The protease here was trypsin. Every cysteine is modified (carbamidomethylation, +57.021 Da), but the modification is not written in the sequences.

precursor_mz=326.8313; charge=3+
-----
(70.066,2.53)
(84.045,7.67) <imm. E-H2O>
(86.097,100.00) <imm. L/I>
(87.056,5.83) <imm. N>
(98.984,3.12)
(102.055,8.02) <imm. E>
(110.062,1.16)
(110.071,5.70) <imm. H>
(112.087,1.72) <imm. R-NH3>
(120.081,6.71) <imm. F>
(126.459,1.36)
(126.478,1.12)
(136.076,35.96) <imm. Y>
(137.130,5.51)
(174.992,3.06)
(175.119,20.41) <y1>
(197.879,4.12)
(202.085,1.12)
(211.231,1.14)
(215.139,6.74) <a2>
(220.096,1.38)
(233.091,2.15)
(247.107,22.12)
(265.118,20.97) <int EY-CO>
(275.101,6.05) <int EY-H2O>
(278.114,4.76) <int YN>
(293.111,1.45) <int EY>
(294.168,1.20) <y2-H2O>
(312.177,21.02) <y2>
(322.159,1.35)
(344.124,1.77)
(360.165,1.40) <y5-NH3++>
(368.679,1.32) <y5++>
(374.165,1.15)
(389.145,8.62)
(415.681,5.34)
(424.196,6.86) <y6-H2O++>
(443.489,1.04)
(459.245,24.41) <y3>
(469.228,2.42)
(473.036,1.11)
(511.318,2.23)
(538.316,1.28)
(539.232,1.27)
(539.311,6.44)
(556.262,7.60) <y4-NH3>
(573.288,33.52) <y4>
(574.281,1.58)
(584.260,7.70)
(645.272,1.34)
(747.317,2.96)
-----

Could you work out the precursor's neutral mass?
Neutral mass = 3 × (m/z − 1.00728) = 977.472 Da.

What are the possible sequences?
IEYNFHR (prob. 99%)

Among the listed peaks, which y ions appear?
y1, y2, y3, y4 and y5.

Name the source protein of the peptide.
Fungal N-terminal domain-containing protein (SMACR_06076, A0A8S8ZQR6), residues 337 to 343.

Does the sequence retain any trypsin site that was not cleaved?
No site was missed.